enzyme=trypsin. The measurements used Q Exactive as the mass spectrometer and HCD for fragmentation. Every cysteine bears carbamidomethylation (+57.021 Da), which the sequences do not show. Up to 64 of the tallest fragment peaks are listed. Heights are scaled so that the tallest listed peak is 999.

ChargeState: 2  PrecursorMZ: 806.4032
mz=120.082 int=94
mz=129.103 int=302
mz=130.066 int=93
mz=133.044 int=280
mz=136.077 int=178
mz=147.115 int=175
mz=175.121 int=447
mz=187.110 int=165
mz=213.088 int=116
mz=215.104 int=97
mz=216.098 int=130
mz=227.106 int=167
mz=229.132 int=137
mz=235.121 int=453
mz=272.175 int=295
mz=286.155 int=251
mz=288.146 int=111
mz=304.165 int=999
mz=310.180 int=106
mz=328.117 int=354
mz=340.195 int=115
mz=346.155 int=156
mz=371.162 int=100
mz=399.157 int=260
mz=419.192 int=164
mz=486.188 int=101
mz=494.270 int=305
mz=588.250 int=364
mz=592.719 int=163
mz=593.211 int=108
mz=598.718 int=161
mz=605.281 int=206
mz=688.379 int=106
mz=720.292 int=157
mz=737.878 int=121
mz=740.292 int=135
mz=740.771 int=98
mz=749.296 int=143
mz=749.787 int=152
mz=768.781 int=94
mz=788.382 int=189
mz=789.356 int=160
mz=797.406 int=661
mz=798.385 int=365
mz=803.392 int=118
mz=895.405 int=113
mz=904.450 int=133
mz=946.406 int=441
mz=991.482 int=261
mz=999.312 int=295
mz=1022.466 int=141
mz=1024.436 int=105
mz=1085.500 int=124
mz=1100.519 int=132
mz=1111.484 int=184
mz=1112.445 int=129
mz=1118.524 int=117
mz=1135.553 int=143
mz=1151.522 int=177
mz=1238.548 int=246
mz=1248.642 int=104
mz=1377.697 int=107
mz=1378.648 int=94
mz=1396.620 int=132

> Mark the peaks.
y1 +K 147.115 | y2 +Y 310.180 | y4 +PS 494.270 | y9 1022.466 | y10 +I 1135.553 | y11 +I 1248.642 | y12 +E 1377.697 | y13++ +P 737.878 | b2 +HP 235.121 | b10 1118.524 | y1-H2O 129.103 | b3-H2O 346.155 | b10-H2O 1100.519 | prec-H2O++ 797.406 | imm Y 136.077

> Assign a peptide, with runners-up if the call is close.
HPEIINENGNPSYK
Est. probability: 99%

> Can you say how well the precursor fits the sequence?
Theory gives m/z 806.3917; the error is then +14.2 ppm.

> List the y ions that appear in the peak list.
y1, y2, y4, y9, y10, y11, y12 and y13.